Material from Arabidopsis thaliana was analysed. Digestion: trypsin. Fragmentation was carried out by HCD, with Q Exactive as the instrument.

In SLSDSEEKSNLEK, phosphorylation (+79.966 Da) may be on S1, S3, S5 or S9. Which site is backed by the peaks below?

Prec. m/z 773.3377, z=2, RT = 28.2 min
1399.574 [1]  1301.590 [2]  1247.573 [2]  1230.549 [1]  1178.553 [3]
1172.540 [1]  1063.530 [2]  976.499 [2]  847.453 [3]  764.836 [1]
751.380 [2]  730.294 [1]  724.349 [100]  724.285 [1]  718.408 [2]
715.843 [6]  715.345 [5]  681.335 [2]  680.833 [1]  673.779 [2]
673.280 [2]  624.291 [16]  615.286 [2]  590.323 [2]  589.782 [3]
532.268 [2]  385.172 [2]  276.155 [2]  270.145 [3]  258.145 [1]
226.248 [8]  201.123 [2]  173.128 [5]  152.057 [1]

Looking at b2 at 201.123 and y11^2 at 673.280, the match is with S3, not with S1. The assignment to S3 agrees with y10^2 at 589.782, y9 at 1063.530 and y10 at 1178.553, while the assignment to S5 does not. Putting the modification on S3 matches y10^2 at 589.782, y7 at 847.453 and y10 at 1178.553; putting it on S9 does not. It sits on S3: SLS[+79.9663]DSEEKSNLEK.

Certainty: 0.99
Annotated peaks:
- precursor-98^2, 724.349
- y11-98^2, 624.291
- a2, 173.128
- y10^2, 589.782
- y10, 1178.553
- b3-98, 270.145
- y7, 847.453
- y9, 1063.530
- y11^2 M+1, 673.779
- b4-98, 385.172
- b2, 201.123
- y6, 718.408
- y11^2, 673.280
- y2, 276.155
- y8, 976.499
- y11-98, 1247.573
- b12-98, 1301.590
- y9^2, 532.268
- y12-98^2 M+1, 681.335
- b11-98, 1172.540
- y2-18, 258.145
- b7-98, 730.294
- b12, 1399.574
- y12-98^2, 680.833